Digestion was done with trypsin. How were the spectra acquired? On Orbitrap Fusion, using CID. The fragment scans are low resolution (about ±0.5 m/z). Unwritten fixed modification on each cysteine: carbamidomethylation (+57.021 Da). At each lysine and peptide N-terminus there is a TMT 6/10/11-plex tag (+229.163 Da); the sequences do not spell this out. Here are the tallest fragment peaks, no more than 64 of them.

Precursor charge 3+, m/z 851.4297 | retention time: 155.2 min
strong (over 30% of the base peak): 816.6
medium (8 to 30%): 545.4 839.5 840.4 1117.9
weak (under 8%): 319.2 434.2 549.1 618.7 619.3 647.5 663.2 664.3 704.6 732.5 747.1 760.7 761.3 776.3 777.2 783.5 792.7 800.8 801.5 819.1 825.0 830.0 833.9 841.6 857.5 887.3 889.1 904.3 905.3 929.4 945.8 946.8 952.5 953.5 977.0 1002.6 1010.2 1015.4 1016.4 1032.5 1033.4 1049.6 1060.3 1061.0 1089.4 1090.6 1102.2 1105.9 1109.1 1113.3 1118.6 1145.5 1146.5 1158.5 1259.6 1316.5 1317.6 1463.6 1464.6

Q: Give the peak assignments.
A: 319.2 = y3, 434.2 = y4, 545.4 = b7(2+), 647.5 = b9(2+), 663.2 = y6, 664.3 = y6 iso1, 704.6 = b10(2+), 776.3 = y7, 777.2 = y7 iso1, 800.8 = y14(2+), 816.6 = b12-NH3(2+), 825.0 = b12(2+), 839.5 = b5, 840.4 = b5 iso1, 857.5 = y15(2+), 889.1 = b13(2+), 904.3 = y8, 905.3 = y8 iso1, 952.5 = b6, 953.5 = b6 iso1, 1015.4 = y9-NH3, 1016.4 = y9-NH3 iso1, 1032.5 = y9, 1033.4 = y9 iso1, 1060.3 = b16(2+), 1117.9 = b17(2+), 1145.5 = y10, 1146.5 = y10 iso1, 1259.6 = y11, 1316.5 = y12, 1317.6 = y12 iso1, 1463.6 = y13, 1464.6 = y13 iso1

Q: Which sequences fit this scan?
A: IFFSDIHFGNIQQINDDGSR - 99%